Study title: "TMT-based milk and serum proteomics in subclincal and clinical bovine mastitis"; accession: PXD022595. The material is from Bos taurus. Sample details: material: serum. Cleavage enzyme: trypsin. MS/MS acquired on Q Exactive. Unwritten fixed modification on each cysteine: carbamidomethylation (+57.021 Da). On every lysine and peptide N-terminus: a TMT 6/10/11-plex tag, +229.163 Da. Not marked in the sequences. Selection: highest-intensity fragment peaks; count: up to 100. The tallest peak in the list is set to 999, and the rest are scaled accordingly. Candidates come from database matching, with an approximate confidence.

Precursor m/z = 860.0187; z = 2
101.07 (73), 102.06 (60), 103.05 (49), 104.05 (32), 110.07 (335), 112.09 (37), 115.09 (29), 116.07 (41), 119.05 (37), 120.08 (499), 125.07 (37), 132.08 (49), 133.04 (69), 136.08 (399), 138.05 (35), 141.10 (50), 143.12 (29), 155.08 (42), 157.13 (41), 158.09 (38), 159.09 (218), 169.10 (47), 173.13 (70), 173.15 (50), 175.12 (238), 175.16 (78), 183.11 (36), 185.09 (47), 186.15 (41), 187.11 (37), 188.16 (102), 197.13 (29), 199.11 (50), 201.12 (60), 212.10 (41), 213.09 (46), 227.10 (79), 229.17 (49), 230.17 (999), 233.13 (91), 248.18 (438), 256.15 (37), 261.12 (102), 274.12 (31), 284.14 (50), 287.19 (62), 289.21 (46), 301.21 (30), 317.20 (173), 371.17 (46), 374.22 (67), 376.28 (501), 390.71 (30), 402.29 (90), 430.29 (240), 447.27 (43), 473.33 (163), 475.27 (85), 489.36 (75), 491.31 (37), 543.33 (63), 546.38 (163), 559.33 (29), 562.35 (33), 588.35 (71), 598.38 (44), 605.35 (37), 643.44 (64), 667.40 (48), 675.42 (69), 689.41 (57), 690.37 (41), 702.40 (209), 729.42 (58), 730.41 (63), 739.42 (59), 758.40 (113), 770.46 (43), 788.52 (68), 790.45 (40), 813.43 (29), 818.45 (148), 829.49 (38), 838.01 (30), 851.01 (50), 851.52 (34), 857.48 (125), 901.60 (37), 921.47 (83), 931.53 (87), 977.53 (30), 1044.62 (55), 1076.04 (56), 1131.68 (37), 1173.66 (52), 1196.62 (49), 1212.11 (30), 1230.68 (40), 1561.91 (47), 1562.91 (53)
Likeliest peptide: GSTLTEILEGLK
Match confidence: 99%
Theoretical neutral mass: 1718.0231 Da
Intensity explained: 31%
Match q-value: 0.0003
Order not shown by the fragments: none
Fragment matches:
102.06,imm(E)
230.17,tag ion
287.19,b1
374.22,b2
376.28,y1
447.27,a3
475.27,b3
489.36,y2
546.38,y3
588.35,b4
675.42,y4
689.41,b5
788.52,y5
790.45,a6
818.45,b6
851.01,precursor-H2O²⁺
901.60,y6
931.53,b7
1044.62,b8
1131.68,y8
1173.66,b9
1230.68,b10
Probable second peptide in the scan: SIPACVPWSPYLFQPNDK, charge 3, m/z 859.79; its peaks: b2 430.29, y2 491.31, b4 598.38, y3 605.35, y4 702.40, b5 758.40, b6 857.48, y6 977.53